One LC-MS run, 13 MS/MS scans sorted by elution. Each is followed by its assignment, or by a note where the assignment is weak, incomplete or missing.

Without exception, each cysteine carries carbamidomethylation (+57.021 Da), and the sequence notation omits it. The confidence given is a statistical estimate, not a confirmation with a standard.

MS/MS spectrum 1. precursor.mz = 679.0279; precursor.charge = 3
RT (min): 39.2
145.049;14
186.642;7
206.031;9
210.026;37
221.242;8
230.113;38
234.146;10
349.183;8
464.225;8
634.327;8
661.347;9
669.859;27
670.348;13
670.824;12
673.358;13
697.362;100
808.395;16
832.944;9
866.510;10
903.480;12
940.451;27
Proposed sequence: TQTGRKPVNLNEPTGAHSK [fairly high, 90%]
Fragment matches:
145.049;14 (unknown)
186.642;7 (unknown)
206.031;9 (unknown)
210.026;37 (unknown)
221.242;8 (unknown)
230.113;38 (b2)
234.146;10 (y2)
349.183;8 (y7^2+)
464.225;8 (internal PTGAH)
634.327;8 (unknown)
661.347;9 (b12-17^2+)
669.859;27 (b12^2+)
670.348;13 (unknown)
670.824;12 (unknown)
673.358;13 (prec-17^3+)
697.362;100 (y7)
808.395;16 (y8-18)
832.944;9 (b16^2+)
866.510;10 (unknown)
903.480;12 (y17^2+)
940.451;27 (y9)

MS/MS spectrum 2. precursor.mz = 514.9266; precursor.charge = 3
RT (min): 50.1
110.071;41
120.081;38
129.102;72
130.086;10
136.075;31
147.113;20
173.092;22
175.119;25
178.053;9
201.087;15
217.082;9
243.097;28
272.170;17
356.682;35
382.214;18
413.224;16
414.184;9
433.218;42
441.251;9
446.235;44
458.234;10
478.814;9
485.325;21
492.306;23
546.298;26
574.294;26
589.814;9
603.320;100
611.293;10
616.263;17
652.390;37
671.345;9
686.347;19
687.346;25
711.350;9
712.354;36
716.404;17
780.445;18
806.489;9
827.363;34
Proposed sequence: TDERNPNIGLGNSR [high, 99%]
Fragment matches:
110.071;41 (unknown)
120.081;38 (unknown)
129.102;72 (unknown)
130.086;10 (unknown)
136.075;31 (unknown)
147.113;20 (unknown)
173.092;22 (unknown)
175.119;25 (y1)
178.053;9 (unknown)
201.087;15 (unknown)
217.082;9 (b2)
243.097;28 (unknown)
272.170;17 (unknown)
356.682;35 (unknown)
382.214;18 (unknown)
413.224;16 (unknown)
414.184;9 (b7^2+)
433.218;42 (y4)
441.251;9 (unknown)
446.235;44 (unknown)
458.234;10 (unknown)
478.814;9 (unknown)
485.325;21 (unknown)
492.306;23 (unknown)
546.298;26 (y5)
574.294;26 (unknown)
589.814;9 (unknown)
603.320;100 (y6)
611.293;10 (unknown)
616.263;17 (b5)
652.390;37 (unknown)
671.345;9 (unknown)
686.347;19 (unknown)
687.346;25 (unknown)
711.350;9 (unknown)
712.354;36 (y13-18^2+)
716.404;17 (y7)
780.445;18 (unknown)
806.489;9 (unknown)
827.363;34 (b7)

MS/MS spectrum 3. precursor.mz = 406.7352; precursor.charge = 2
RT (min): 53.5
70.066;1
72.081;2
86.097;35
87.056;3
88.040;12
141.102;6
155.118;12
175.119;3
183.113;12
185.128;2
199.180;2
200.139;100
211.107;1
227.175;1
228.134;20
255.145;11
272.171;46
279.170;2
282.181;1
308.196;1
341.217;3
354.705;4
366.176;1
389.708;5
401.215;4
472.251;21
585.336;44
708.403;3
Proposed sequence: NILAEPR [high, 99%]
Fragment matches:
70.066;1 (imm(P))
72.081;2 (unknown)
86.097;35 (imm(L/I))
87.056;3 (a1)
88.040;12 (unknown)
141.102;6 (unknown)
155.118;12 (unknown)
175.119;3 (y1)
183.113;12 (unknown)
185.128;2 (internal LA)
199.180;2 (internal IL-28)
200.139;100 (a2)
211.107;1 (b2-17)
227.175;1 (internal IL)
228.134;20 (b2)
255.145;11 (y2-17)
272.171;46 (y2)
279.170;2 (unknown)
282.181;1 (unknown)
308.196;1 (unknown)
341.217;3 (b3)
354.705;4 (unknown)
366.176;1 (unknown)
389.708;5 (unknown)
401.215;4 (y3)
472.251;21 (y4)
585.336;44 (y5)
708.403;3 (unknown)

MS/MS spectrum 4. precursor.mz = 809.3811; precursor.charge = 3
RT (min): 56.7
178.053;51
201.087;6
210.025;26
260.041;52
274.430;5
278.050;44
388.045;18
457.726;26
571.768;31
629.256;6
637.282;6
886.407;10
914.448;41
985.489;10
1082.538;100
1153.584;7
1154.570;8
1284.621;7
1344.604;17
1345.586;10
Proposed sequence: AEAERNSQQQMAPAPAAHEFSR [fairly high, 90%]
Fragment matches:
178.053;51 (unknown)
201.087;6 (b2)
210.025;26 (unknown)
260.041;52 (unknown)
274.430;5 (unknown)
278.050;44 (unknown)
388.045;18 (unknown)
457.726;26 (y8^2+)
571.768;31 (b10^2+)
629.256;6 (unknown)
637.282;6 (b11^2+)
886.407;10 (b8)
914.448;41 (y8)
985.489;10 (y9)
1082.538;100 (y10)
1153.584;7 (y11)
1154.570;8 (unknown)
1284.621;7 (y12)
1344.604;17 (b12)
1345.586;10 (unknown)

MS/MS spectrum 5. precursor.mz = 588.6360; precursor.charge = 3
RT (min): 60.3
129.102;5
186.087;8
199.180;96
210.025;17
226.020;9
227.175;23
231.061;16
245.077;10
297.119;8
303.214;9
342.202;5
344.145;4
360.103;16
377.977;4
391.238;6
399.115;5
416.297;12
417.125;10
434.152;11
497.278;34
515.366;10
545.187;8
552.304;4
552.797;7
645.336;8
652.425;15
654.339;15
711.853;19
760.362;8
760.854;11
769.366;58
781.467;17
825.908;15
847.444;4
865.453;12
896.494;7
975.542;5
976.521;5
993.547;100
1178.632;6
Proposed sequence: LLDDEGQPDEHVIRK [high, 99%]
Fragment matches:
129.102;5 (y1-18)
186.087;8 (internal GQ)
199.180;96 (a2)
210.025;17 (unknown)
226.020;9 (unknown)
227.175;23 (b2)
231.061;16 (internal DD)
245.077;10 (internal DE)
297.119;8 (unknown)
303.214;9 (y2)
342.202;5 (b3)
344.145;4 (internal LDD)
360.103;16 (internal DDE)
377.977;4 (unknown)
391.238;6 (y6^2+)
399.115;5 (unknown)
416.297;12 (y3)
417.125;10 (internal DDEG)
434.152;11 (unknown)
497.278;34 (y8^2+)
515.366;10 (y4)
545.187;8 (unknown)
552.304;4 (y9-18^2+)
552.797;7 (y9-17^2+)
645.336;8 (y11-18^2+)
652.425;15 (y5)
654.339;15 (y11^2+)
711.853;19 (y12^2+)
760.362;8 (y13-18^2+)
760.854;11 (y13-17^2+)
769.366;58 (y13^2+)
781.467;17 (y6)
825.908;15 (y14^2+)
847.444;4 (unknown)
865.453;12 (unknown)
896.494;7 (y7)
975.542;5 (y8-18)
976.521;5 (y8-17)
993.547;100 (y8)
1178.632;6 (y10)

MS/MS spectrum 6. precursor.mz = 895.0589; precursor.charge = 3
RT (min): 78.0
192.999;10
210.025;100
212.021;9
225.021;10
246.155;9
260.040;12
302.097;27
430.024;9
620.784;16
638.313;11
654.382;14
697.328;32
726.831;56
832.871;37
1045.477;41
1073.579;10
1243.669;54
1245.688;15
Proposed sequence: DGEYEPAEKPDPDTDYMRAQEAR [fairly high, 90%]
Fragment matches:
192.999;10 (unknown)
210.025;100 (unknown)
212.021;9 (unknown)
225.021;10 (unknown)
246.155;9 (y2)
260.040;12 (unknown)
302.097;27 (b3)
430.024;9 (unknown)
620.784;16 (y10^2+)
638.313;11 (internal PAEKPD)
654.382;14 (unknown)
697.328;32 (unknown)
726.831;56 (y12^2+)
832.871;37 (y14^2+)
1045.477;41 (y18^2+)
1073.579;10 (unknown)
1243.669;54 (unknown)
1245.688;15 (unknown)

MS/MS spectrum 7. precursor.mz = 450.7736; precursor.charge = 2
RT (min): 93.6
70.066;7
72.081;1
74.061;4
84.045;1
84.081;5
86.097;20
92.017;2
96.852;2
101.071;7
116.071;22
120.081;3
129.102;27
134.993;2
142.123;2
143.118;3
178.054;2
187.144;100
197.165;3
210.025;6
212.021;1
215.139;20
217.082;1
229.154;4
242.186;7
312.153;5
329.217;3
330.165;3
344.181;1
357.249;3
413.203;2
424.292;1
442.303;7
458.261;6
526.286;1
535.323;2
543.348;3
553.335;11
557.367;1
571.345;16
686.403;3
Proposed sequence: TIESIKLP [high, 99%]
Fragment matches:
70.066;7 (imm(P))
72.081;1 (unknown)
74.061;4 (a1)
84.045;1 (imm(E-18))
84.081;5 (imm(K-17))
86.097;20 (imm(L/I))
92.017;2 (unknown)
96.852;2 (unknown)
101.071;7 (unknown)
116.071;22 (y1)
120.081;3 (unknown)
129.102;27 (unknown)
134.993;2 (unknown)
142.123;2 (unknown)
143.118;3 (unknown)
178.054;2 (unknown)
187.144;100 (a2)
197.165;3 (unknown)
210.025;6 (unknown)
212.021;1 (unknown)
215.139;20 (b2)
217.082;1 (internal ES)
229.154;4 (y2)
242.186;7 (internal IK)
312.153;5 (internal IES-18)
329.217;3 (internal SIK)
330.165;3 (internal IES)
344.181;1 (b3)
357.249;3 (y3)
413.203;2 (b4-18)
424.292;1 (unknown)
442.303;7 (internal SIKL)
458.261;6 (internal ESIK)
526.286;1 (b5-18)
535.323;2 (unknown)
543.348;3 (unknown)
553.335;11 (unknown)
557.367;1 (y5)
571.345;16 (unknown)
686.403;3 (y6)

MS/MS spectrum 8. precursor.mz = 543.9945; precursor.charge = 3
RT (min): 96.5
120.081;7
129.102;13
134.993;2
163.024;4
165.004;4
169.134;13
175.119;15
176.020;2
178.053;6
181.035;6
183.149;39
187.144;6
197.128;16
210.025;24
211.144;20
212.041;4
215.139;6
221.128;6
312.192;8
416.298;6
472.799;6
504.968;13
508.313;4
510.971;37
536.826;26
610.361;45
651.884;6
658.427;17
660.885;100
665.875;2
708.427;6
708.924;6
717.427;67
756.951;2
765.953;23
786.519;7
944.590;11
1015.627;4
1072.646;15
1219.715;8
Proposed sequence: VPLPQKPQKSVPSPK [low, 60%]; or none of these [low, 40%]
Fragment matches:
120.081;7 (unknown)
129.102;13 (y1-18)
134.993;2 (unknown)
163.024;4 (unknown)
165.004;4 (unknown)
169.134;13 (a2)
175.119;15 (unknown)
176.020;2 (unknown)
178.053;6 (unknown)
181.035;6 (unknown)
183.149;39 (unknown)
187.144;6 (unknown)
197.128;16 (b2)
210.025;24 (unknown)
211.144;20 (unknown)
212.041;4 (unknown)
215.139;6 (unknown)
221.128;6 (unknown)
312.192;8 (unknown)
416.298;6 (unknown)
472.799;6 (unknown)
504.968;13 (unknown)
508.313;4 (unknown)
510.971;37 (y14^3+)
536.826;26 (unknown)
610.361;45 (unknown)
651.884;6 (y12-18^2+)
658.427;17 (unknown)
660.885;100 (y12^2+)
665.875;2 (unknown)
708.427;6 (y13-18^2+)
708.924;6 (y13-17^2+)
717.427;67 (y13^2+)
756.951;2 (y14-18^2+)
765.953;23 (y14^2+)
786.519;7 (unknown)
944.590;11 (unknown)
1015.627;4 (unknown)
1072.646;15 (unknown)
1219.715;8 (unknown)

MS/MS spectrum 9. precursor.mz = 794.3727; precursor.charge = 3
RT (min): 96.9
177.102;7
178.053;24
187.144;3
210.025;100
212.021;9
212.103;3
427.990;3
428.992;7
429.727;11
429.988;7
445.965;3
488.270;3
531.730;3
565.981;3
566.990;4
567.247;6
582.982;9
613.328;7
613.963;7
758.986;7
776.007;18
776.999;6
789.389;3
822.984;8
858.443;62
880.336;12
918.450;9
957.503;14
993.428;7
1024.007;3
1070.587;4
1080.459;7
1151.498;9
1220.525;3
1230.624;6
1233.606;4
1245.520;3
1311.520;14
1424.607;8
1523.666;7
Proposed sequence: RGSDDFSDLSACIVPNESAGKR [fairly high, 90%]
Fragment matches:
177.102;7 (unknown)
178.053;24 (unknown)
187.144;3 (unknown)
210.025;100 (unknown)
212.021;9 (unknown)
212.103;3 (unknown)
427.990;3 (unknown)
428.992;7 (unknown)
429.727;11 (y8^2+)
429.988;7 (unknown)
445.965;3 (unknown)
488.270;3 (unknown)
531.730;3 (b10-18^2+)
565.981;3 (unknown)
566.990;4 (unknown)
567.247;6 (b11-18^2+)
582.982;9 (unknown)
613.328;7 (unknown)
613.963;7 (unknown)
758.986;7 (unknown)
776.007;18 (unknown)
776.999;6 (unknown)
789.389;3 (unknown)
822.984;8 (unknown)
858.443;62 (y8)
880.336;12 (b8)
918.450;9 (unknown)
957.503;14 (y9)
993.428;7 (b9)
1024.007;3 (unknown)
1070.587;4 (y10)
1080.459;7 (b10)
1151.498;9 (b11)
1220.525;3 (unknown)
1230.624;6 (y11)
1233.606;4 (unknown)
1245.520;3 (unknown)
1311.520;14 (b12)
1424.607;8 (b13)
1523.666;7 (b14)

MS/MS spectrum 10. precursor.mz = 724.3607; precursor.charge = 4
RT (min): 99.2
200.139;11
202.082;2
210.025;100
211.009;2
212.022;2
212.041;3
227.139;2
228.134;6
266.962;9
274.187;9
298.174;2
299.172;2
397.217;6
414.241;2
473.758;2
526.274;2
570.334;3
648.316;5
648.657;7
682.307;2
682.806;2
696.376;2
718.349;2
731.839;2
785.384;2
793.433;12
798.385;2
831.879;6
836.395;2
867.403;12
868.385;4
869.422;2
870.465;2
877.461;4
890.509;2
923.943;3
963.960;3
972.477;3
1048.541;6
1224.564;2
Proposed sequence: (ac)-ALAEEQHQNYHVAEAIPGTPGIHDVR [fairly high, 90%]
Fragment matches:
200.139;11 (unknown)
202.082;2 (unknown)
210.025;100 (unknown)
211.009;2 (unknown)
212.022;2 (unknown)
212.041;3 (unknown)
227.139;2 (b2)
228.134;6 (unknown)
266.962;9 (unknown)
274.187;9 (y2)
298.174;2 (b3)
299.172;2 (unknown)
397.217;6 (y7^2+)
414.241;2 (unknown)
473.758;2 (unknown)
526.274;2 (y4)
570.334;3 (unknown)
648.316;5 (unknown)
648.657;7 (b17^3+)
682.307;2 (b11^2+)
682.806;2 (b11^2+ isotope)
696.376;2 (y6)
718.349;2 (unknown)
731.839;2 (b12^2+)
785.384;2 (unknown)
793.433;12 (y7)
798.385;2 (unknown)
831.879;6 (b14^2+)
836.395;2 (unknown)
867.403;12 (b15^2+)
868.385;4 (unknown)
869.422;2 (unknown)
870.465;2 (unknown)
877.461;4 (y8-17)
890.509;2 (unknown)
923.943;3 (b16^2+)
963.960;3 (b17-17^2+)
972.477;3 (b17^2+)
1048.541;6 (y10)
1224.564;2 (unknown)

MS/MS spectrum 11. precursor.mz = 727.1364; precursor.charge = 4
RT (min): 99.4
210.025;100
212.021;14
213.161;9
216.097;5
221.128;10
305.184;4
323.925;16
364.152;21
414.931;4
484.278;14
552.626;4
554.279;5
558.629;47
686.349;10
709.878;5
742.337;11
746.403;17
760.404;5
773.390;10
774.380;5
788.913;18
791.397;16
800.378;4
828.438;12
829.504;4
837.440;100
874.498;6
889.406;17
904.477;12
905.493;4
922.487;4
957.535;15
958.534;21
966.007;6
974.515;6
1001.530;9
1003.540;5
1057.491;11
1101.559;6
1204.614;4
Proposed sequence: VLTNYEAIASGLPGTSSQIEKPKSETGK [fairly high, 90%]
Fragment matches:
210.025;100 (unknown)
212.021;14 (unknown)
213.161;9 (b2)
216.097;5 (internal TN)
221.128;10 (unknown)
305.184;4 (y3)
323.925;16 (unknown)
364.152;21 (internal YEA)
414.931;4 (unknown)
484.278;14 (unknown)
552.626;4 (unknown)
554.279;5 (unknown)
558.629;47 (y16^3+)
686.349;10 (unknown)
709.878;5 (y13^2+)
742.337;11 (unknown)
746.403;17 (y7)
760.404;5 (y14^2+)
773.390;10 (b7-18)
774.380;5 (unknown)
788.913;18 (y15^2+)
791.397;16 (b7)
800.378;4 (unknown)
828.438;12 (y16-18^2+)
829.504;4 (unknown)
837.440;100 (y16^2+)
874.498;6 (y8)
889.406;17 (unknown)
904.477;12 (b8)
905.493;4 (unknown)
922.487;4 (y18^2+)
957.535;15 (unknown)
958.534;21 (unknown)
966.007;6 (y19^2+)
974.515;6 (unknown)
1001.530;9 (y20^2+)
1003.540;5 (y9)
1057.491;11 (unknown)
1101.559;6 (b11-18)
1204.614;4 (unknown)

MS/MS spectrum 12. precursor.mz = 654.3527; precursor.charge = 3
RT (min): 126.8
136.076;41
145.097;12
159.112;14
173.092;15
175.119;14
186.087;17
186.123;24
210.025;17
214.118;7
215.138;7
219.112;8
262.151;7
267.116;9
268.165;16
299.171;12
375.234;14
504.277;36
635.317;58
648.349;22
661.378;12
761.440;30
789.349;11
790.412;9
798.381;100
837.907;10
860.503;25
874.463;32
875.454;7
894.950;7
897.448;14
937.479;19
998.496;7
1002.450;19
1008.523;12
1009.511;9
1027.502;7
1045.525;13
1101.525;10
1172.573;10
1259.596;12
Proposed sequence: NVPREYDQVVLSCLLR [fairly high, 90%]
Fragment matches:
136.076;41 (imm(Y))
145.097;12 (unknown)
159.112;14 (unknown)
173.092;15 (unknown)
175.119;14 (y1)
186.087;17 (unknown)
186.123;24 (a2)
210.025;17 (unknown)
214.118;7 (b2)
215.138;7 (unknown)
219.112;8 (unknown)
262.151;7 (unknown)
267.116;9 (unknown)
268.165;16 (unknown)
299.171;12 (unknown)
375.234;14 (unknown)
504.277;36 (unknown)
635.317;58 (unknown)
648.349;22 (y5)
661.378;12 (unknown)
761.440;30 (y6)
789.349;11 (internal PREYDQ)
790.412;9 (unknown)
798.381;100 (unknown)
837.907;10 (unknown)
860.503;25 (y7)
874.463;32 (y14^2+)
875.454;7 (unknown)
894.950;7 (unknown)
897.448;14 (unknown)
937.479;19 (unknown)
998.496;7 (unknown)
1002.450;19 (b8)
1008.523;12 (unknown)
1009.511;9 (unknown)
1027.502;7 (unknown)
1045.525;13 (unknown)
1101.525;10 (b9)
1172.573;10 (unknown)
1259.596;12 (unknown)

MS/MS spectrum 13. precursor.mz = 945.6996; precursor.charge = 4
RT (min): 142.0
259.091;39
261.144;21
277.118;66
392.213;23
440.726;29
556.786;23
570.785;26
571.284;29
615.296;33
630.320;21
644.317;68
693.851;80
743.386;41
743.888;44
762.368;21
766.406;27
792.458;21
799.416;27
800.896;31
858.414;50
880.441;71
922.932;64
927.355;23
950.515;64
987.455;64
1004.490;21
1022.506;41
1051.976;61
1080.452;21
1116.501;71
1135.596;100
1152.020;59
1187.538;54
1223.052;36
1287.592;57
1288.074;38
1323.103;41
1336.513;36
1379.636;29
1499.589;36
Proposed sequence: FRPEVHNPYFVVDDEEEEAAAEALKLEDEFEL [high, 99%]
Fragment matches:
259.091;39 (internal EE)
261.144;21 (y2)
277.118;66 (internal EF)
392.213;23 (unknown)
440.726;29 (b7^2+)
556.786;23 (unknown)
570.785;26 (b9^2+)
571.284;29 (b9^2+ isotope)
615.296;33 (unknown)
630.320;21 (unknown)
644.317;68 (b10^2+)
693.851;80 (b11^2+)
743.386;41 (b12^2+)
743.888;44 (b12^2+ isotope)
762.368;21 (unknown)
766.406;27 (b6)
792.458;21 (unknown)
799.416;27 (unknown)
800.896;31 (b13^2+)
858.414;50 (b14^2+)
880.441;71 (b7)
922.932;64 (b15^2+)
927.355;23 (unknown)
950.515;64 (unknown)
987.455;64 (b16^2+)
1004.490;21 (y8-18)
1022.506;41 (y8)
1051.976;61 (b17^2+)
1080.452;21 (unknown)
1116.501;71 (b18^2+)
1135.596;100 (y9)
1152.020;59 (b19^2+)
1187.538;54 (b20^2+)
1223.052;36 (b21^2+)
1287.592;57 (unknown)
1288.074;38 (unknown)
1323.103;41 (b23^2+)
1336.513;36 (unknown)
1379.636;29 (b24^2+)
1499.589;36 (unknown)

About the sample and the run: The sample under study is from Arabidopsis thaliana. Sample conditions: strain: Col-0; material: flower buds. The sample was digested using trypsin. Instrument | Q Exactive.